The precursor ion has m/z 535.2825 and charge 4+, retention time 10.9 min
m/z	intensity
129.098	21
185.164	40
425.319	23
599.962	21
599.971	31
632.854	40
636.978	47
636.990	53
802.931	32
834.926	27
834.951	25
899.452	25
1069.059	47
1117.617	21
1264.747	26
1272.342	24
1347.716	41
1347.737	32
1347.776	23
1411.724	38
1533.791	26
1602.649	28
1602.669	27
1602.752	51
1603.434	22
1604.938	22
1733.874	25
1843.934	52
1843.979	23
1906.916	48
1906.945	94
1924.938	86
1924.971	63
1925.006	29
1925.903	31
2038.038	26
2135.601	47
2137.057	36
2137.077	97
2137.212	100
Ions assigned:
185.164	a_2
599.971	y_13+++
632.854	y_9++
802.931	y_12-CH4SO++
834.926	y_12++
899.452	y_13++
1117.617	y_8
1347.737	y_10-CH4SO
1411.724	y_10
1533.791	y_11-CH4SO
1733.874	y_13-CH4SO
1925.903	y_14
Plausible peptides:
- VLQEAWM[Oxidation]FYKHTRRKE (prob. 90%)
Elemental formula: C97H148N28O25S; Monoisotopic mass: 2137.0891 Da; Precursor mass error: +5.5 ppm; Explained intensity: 23%; Protein's organism: Homo sapiens; Observed mass: 2137.101 Da; Stretches of unproven order: V1-L2, A5-W6, Y9-E16

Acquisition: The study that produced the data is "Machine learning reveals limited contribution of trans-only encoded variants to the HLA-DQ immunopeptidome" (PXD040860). Taxonomy: Homo sapiens. Sample conditions: run type: fraction series; strain: IHW09060; material: HLA-homozygous B lymphoblastoid cells; medium: RPMI with 15% fetal bovine serum and sodium pyruvate; extract: HLA-DQ-bound peptides (SPVL3 antibody affinity eluate); fraction: RP-HPLC fraction 21. There was no protease digestion in this experiment. Instrument: TripleTOF 5600.